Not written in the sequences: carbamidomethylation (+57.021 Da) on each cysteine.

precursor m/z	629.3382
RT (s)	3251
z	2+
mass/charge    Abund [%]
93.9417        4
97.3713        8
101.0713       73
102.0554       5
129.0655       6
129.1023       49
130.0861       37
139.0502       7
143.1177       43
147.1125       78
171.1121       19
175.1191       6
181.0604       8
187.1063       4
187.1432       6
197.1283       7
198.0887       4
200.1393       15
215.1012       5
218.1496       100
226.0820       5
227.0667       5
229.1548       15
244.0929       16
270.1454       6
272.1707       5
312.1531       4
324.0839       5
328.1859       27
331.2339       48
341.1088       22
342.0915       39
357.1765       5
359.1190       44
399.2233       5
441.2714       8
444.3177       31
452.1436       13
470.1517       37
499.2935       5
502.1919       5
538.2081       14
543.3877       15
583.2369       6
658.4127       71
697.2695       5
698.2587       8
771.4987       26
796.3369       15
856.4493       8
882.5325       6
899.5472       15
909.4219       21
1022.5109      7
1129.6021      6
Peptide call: QN[+0.9840]DQIDVLLAK
Assignment confidence: 99%
Modifications: deamidation on N2; Chemical formula: C54H92N14O20; Calculated mass: 1256.6612 Da; Explained intensity: 78%; Cleavages seen: 10 of 10; From protein: D-galactose/methyl-galactoside binding periplasmic protein MglB (mglB, P0AEE5); Residues: 71-81
What each peak is: y2 at 218.1496; y1 at 147.1125; a1 at 101.0713; y6 at 658.4127; y1-18 at 129.1023; y3 at 331.2339; b3 at 359.1190; b3-17 at 342.0915; b4-17 at 470.1517; y1-17 at 130.0861; y4 at 444.3177; IDV internal at 328.1859; y7 at 771.4987; b3-18 at 341.1088; b8-18 at 909.4219; b2 at 244.0929; y5 at 543.3877; y8 at 899.5472; y2-18 at 200.1393; b6-17 at 698.2587; y8-18^2 at 441.2714; b9-18 at 1022.5109; y8-17 at 882.5325; b5-17 at 583.2369; y10 at 1129.6021; b2-18 at 226.0820; b2-17 at 227.0667; DV internal at 215.1012; DQI internal at 357.1765; DV-28 internal at 187.1063

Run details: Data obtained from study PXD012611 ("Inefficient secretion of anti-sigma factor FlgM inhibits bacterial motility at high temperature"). organism=Escherichia coli. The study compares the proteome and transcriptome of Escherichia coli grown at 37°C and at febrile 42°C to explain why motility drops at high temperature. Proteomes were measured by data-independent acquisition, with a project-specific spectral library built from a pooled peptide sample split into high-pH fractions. Recorded for this sample: run type: fraction series; material: cells; pool: peptides of all growth temperatures (37°C and 42°C); extract: high pH reversed-phase peptide fraction. Protein digestion was performed with trypsin. MS/MS acquired on Q Exactive.